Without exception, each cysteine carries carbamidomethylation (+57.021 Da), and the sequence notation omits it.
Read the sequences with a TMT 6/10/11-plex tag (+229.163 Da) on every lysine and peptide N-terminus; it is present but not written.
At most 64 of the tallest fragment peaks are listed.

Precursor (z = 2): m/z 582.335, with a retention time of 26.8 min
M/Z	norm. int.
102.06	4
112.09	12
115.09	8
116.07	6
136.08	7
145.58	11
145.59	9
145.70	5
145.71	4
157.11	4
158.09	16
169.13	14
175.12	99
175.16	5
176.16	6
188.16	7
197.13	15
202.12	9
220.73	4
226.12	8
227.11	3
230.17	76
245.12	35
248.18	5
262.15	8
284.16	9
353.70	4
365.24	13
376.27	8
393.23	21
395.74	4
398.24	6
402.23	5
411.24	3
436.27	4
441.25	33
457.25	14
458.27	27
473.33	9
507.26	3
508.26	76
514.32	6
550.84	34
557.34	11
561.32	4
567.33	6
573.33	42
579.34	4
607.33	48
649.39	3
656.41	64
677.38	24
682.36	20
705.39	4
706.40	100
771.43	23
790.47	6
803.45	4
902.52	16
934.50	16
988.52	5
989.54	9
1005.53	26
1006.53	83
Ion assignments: 175.12: y1, 262.15: y2, 458.27: y4, 557.34: y5, 656.41: y6, 771.43: y7, 393.23: b1, 508.26: b2, 607.33: b3, 706.40: b4, 803.45: b5, 902.52: b6, 989.54: b7, 157.11: y1-H2O, 158.09: y1-NH3, 245.12: y2-NH3, 441.25: y4-NH3, 365.24: a1, 579.34: a3, 573.33: prec-H2O^2, 169.13: int(VP-CO), 197.13: int(VP), 284.16: int(PVS), 112.09: immonium R-NH3, 136.08: immonium Y, 230.17: cleaved tag
Ranking:
- YDVVPVSR: 99%
Modifications: only the fixed ones; Theoretical neutral mass: 1162.6549 Da; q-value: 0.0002; Stretches of unproven order: none

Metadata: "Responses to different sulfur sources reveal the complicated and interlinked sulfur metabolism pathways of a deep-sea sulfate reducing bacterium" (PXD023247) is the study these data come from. The sample is from Oceanidesulfovibrio marinus. Recorded for this sample: run type: fraction series; strain: CS1; material: cells. The protease used was trypsin. These are HCD spectra acquired on Q Exactive Plus.